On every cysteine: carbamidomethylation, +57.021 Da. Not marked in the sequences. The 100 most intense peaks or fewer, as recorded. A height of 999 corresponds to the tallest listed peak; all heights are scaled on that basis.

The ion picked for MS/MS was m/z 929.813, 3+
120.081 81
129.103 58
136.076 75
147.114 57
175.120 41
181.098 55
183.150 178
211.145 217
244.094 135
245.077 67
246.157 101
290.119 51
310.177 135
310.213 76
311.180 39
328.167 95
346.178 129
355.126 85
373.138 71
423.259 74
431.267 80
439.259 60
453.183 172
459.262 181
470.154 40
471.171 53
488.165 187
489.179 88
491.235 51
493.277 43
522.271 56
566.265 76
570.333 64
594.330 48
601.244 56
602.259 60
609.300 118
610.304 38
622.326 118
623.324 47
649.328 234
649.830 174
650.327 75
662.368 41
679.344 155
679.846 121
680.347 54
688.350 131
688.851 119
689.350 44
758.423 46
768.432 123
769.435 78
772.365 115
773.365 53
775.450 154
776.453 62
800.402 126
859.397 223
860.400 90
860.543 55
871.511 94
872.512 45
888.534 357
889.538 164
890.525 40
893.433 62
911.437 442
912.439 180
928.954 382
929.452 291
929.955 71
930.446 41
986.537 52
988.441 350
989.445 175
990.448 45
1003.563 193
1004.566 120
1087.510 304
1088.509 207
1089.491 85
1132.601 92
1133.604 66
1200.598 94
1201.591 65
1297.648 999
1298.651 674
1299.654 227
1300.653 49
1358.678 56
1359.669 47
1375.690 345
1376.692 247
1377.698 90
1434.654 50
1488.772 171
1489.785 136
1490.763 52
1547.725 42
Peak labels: 175.12: y(1)+, 246.16: y(2)+, 522.27: y(4)+, 609.30: y(5)+, 772.37: y(6)+, 859.40: y(7)+, 988.44: y(8)+, 1087.51: y(9)+, 1200.60: y(10)+, 1297.65: y(11)+, 649.33: y(11)++, 1490.76: b(12)+, 310.21: PLV internal, 355.13: DEQ-H2O internal, 373.14: DEQ internal, 439.26: DIPL internal, 488.17: DEQD internal, 689.35: PLVESY internal, 120.08: imm(F), 136.08: imm(Y), 610.30: y(5)+ 13C, 649.83: y(11)++ 13C, 650.33: y(11)++ 13C2, 773.37: y(6)+ 13C, 860.40: y(7)+ 13C, 989.45: y(8)+ 13C, 990.45: y(8)+ 13C2, 1088.51: y(9)+ 13C, 1201.59: y(10)+ 13C, 1298.65: y(11)+ 13C, 1299.65: y(11)+ 13C2, 1300.65: y(11)+ 13C3
Proposed peptides:
1. [Acetyl]-KTKYTLIDEQDIPLVESYSFEAR (0.98)
Modifications: acetylation on the N-terminus | Molecular formula: C126H195N29O42 | Explained intensity: 41% | Precursor neutral mass: 2786.417 Da | Residues the ladder does not order: K1-I12, F20-E21

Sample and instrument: Species of origin: Homo sapiens. Note that fragmentation was by HCD.